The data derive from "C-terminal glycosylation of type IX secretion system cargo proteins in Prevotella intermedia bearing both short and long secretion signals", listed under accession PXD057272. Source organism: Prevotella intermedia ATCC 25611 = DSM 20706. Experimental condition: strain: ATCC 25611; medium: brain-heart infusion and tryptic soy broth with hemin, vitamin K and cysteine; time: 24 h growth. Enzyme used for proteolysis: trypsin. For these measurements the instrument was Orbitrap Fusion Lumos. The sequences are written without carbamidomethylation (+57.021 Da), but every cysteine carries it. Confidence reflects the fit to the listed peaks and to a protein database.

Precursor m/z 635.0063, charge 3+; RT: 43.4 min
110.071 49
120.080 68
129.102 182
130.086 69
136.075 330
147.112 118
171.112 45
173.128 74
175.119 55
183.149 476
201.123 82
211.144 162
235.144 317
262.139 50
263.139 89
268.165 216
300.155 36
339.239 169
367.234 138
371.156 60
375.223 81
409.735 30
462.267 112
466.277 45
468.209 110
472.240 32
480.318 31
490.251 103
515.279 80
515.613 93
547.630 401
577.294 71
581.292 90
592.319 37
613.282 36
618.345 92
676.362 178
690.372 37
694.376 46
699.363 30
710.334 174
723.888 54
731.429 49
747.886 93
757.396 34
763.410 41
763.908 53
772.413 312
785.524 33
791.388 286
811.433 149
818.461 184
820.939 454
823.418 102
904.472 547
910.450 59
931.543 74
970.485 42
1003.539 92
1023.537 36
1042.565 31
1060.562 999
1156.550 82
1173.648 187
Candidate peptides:
* VYPPGTDIEISIKDLDK | high
PTMs: none
Monoisotopic mass: 1901.9986 Da
Precursor error: -0.8 ppm
Share of listed intensity explained: 42%
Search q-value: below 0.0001
Neutral mass: 1901.997 Da
Fragment assignments: y(1)+ +K = 147.112, y(2)+ +D = 262.139, y(3)+ +L = 375.223, y(4)+ +D = 490.251, y(5)+ +K = 618.345, y(6)+ +I = 731.429, y(7)+ +S = 818.461, y(7)++ = 409.735, y(8)+ +I = 931.543, y(8)++ = 466.277, y(13)++ = 723.888, y(14)++ +P = 772.413, y(14)+++ = 515.279, y(15)++ +P = 820.939, y(15)+++ = 547.630, b(2)+ +VY = 263.139, y(1)-H2O+ = 129.102, y(1)-NH3+ = 130.086, y(4)-H2O+ = 472.240, y(14)-H2O++ = 763.410, a(2)+ = 235.144, internal-PGTD = 371.156, internal-PPGTD = 468.209, internal-PPGTDI = 581.292, internal-PGTDIE = 613.282, immonium Y = 136.075, y(14)+++ 13C = 515.613, y(14)-H2O++ 13C = 763.908
Probable co-eluting peptide: IGEFEAFEISK [z=2] - b(2)+ = 171.112, b(3)+ = 300.155, y(6)+ = 694.376, y(7)+ = 823.418, y(8)+ = 970.485, y(10)+ = 1156.550